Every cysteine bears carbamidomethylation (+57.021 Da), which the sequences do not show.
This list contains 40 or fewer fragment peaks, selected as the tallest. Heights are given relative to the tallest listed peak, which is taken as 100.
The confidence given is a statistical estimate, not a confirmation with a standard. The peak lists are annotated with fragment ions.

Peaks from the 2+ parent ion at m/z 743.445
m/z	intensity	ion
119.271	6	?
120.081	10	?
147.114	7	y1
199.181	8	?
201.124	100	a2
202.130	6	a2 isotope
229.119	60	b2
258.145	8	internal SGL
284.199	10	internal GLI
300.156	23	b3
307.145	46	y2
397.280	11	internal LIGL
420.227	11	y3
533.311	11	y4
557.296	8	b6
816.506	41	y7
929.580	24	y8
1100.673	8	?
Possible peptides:
1. DIASGLIGLLLICK, probability 99%
Mods: only the fixed ones | Calculated mass: 1484.8636 Da | Share of listed intensity explained: 92% | Bond coverage: 8 of 13 | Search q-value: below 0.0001

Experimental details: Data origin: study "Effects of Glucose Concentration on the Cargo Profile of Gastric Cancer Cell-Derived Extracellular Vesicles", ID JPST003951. The material is from Mus musculus. Sample details: strain: GAN-KP gastric cancer cells; material: extracellular vesicles from conditioned medium. Peptides were produced with trypsin as the protease. The data come from Q Exactive.